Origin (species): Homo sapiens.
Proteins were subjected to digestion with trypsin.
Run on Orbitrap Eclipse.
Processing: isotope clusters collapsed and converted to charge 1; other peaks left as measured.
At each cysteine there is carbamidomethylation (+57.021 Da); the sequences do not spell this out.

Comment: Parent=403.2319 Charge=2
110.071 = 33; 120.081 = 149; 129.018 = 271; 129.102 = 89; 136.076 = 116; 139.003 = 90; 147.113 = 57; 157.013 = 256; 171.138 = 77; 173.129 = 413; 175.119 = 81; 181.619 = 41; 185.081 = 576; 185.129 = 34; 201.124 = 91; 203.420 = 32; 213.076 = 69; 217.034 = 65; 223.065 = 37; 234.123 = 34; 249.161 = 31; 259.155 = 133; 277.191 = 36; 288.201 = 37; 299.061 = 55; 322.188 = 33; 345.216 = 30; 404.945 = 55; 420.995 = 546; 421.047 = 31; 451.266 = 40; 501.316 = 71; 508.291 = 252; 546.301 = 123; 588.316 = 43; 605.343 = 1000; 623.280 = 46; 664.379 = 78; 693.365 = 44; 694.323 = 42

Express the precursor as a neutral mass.
The calculation (m/z − 1.00728) × 2 returns 804.449 Da.

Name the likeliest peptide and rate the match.
TVPGYLR [high]

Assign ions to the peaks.
175.119 (y1+), 288.201 (y2+), 451.266 (y3+), 508.291 (y4+), 605.343 (y5+), 201.124 (b2+), 588.316 (y5-NH3+), 173.129 (a2+), 136.076 (Y immonium)

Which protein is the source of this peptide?
Multivesicular body subunit 12A (MVB12A, Q96EY5), residues 130 to 136.

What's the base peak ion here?
The m/z 605.343 peak is y5+, meaning the last 5 residues (PGYLR), charge 1+.

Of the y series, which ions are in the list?
y1, y2, y3, y4 and y5.

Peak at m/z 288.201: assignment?
m/z 288.201: y2+, the last 2 residues (LR), charge 1+.